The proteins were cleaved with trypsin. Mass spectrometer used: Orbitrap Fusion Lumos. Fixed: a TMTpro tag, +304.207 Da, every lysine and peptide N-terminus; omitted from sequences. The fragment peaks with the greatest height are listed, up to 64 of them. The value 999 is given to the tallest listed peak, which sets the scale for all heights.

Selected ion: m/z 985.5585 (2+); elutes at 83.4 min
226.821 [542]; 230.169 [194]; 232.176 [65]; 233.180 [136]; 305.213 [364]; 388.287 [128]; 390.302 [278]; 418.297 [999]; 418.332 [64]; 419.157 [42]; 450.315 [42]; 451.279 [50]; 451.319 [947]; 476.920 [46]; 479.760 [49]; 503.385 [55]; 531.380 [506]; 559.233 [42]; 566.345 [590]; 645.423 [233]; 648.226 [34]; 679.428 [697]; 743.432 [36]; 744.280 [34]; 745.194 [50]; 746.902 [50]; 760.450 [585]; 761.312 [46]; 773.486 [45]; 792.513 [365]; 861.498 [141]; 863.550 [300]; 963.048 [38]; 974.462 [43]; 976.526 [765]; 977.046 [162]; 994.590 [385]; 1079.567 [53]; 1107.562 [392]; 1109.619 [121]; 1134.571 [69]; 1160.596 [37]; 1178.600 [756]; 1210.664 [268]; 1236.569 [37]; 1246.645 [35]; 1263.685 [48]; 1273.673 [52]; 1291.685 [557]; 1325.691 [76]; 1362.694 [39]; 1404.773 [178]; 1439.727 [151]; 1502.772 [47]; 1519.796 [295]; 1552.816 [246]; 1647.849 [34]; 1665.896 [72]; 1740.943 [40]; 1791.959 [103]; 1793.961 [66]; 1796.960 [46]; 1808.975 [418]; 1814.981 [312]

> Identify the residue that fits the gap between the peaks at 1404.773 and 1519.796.
gap=115.023; residue=aspartate (D); residue mass=115.027

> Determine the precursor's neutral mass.
Result 1969.102 Da; calc: (m/z − 1.00728) × 2.

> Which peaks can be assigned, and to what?
451.32 y1+, 566.35 y2+, 679.43 y3+, 792.51 y4+, 863.55 y5+, 994.59 y6+, 1109.62 y7+, 1210.66 y8+, 1325.69 y9+, 1439.73 y10+, 1552.82 y11+, 418.30 b1+, 531.38 b2+, 645.42 b3+, 760.45 b4+, 861.50 b5+, 976.53 b6+, 1107.56 b7+, 1178.60 b8+, 1291.69 b9+, 1404.77 b10+, 1519.80 b11+, 1160.60 b8-H2O+, 1273.67 b9-H2O+, 1502.77 b11-NH3+, 390.30 a1+, 503.39 a2+, 1079.57 a7+, 1263.69 a9+, 977.05 precursor-NH3++, 419.16 internal TDMA, 305.21 tag ion

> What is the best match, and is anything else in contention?
LLNDTDMAIIDK (prob. 99%)

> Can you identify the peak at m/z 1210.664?
m/z 1210.664 is assigned as y8+, that is, the last 8 residues (TDMAIIDK), charge 1+.